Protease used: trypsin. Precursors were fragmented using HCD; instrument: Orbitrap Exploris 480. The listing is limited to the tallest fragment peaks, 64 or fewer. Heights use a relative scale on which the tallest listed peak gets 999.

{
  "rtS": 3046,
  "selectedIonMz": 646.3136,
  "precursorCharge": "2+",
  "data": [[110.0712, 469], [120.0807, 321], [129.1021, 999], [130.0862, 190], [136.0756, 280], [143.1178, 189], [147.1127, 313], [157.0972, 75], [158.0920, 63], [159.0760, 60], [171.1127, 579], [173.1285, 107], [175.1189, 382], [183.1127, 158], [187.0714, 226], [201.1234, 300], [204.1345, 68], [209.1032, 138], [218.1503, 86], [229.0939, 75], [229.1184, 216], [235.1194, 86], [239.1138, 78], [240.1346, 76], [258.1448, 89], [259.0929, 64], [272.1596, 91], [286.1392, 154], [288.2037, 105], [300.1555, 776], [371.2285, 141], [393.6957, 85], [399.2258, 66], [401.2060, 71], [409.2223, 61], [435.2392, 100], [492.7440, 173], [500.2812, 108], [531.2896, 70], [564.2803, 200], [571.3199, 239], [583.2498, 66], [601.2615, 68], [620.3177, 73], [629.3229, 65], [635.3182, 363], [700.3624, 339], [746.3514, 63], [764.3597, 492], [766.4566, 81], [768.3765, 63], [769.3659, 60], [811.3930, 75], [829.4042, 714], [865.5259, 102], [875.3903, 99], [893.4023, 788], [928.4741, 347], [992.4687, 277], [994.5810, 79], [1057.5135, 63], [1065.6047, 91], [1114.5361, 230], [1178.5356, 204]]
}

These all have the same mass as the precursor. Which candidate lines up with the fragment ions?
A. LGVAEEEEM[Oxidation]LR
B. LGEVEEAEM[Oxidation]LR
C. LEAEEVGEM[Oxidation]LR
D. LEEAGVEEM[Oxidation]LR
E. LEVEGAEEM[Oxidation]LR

B, peptide LGEVEEAEM[Oxidation]LR. Matching the b and y ions to the spectrum gives 6 for A, 12 for B, 5 for C, 5 for D and 6 for E.

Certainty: 0.99
Peaks accounted for:
| m/z | ion |
|---|---|
| 893.4023 | y_7 |
| 300.1555 | b_3 |
| 829.4042 | y_7-CH4SO |
| 171.1127 | b_2 |
| 764.3597 | y_6 |
| 175.1189 | y_1 |
| 635.3182 | y_5 |
| 928.4741 | y_8-CH4SO |
| 700.3624 | y_6-CH4SO |
| 992.4687 | y_8 |
| 571.3199 | y_5-CH4SO |
| 1114.5361 | y_10-CH4SO |
| 1178.5356 | y_10 |
| 564.2803 | y_4 |
| 143.1178 | a_2 |
| 286.1392 | int. GEV |
| 371.2285 | a_4 |
| 500.2812 | y_4-CH4SO |
| 288.2037 | y_2 |
| 435.2392 | y_3 |
| 875.3903 | y_7-H2O |
| 272.1596 | a_3 |
| 399.2258 | b_4 |
| 1057.5135 | y_9-CH4SO |
| 158.0920 | y_1-NH3 |
| 746.3514 | y_6-H2O |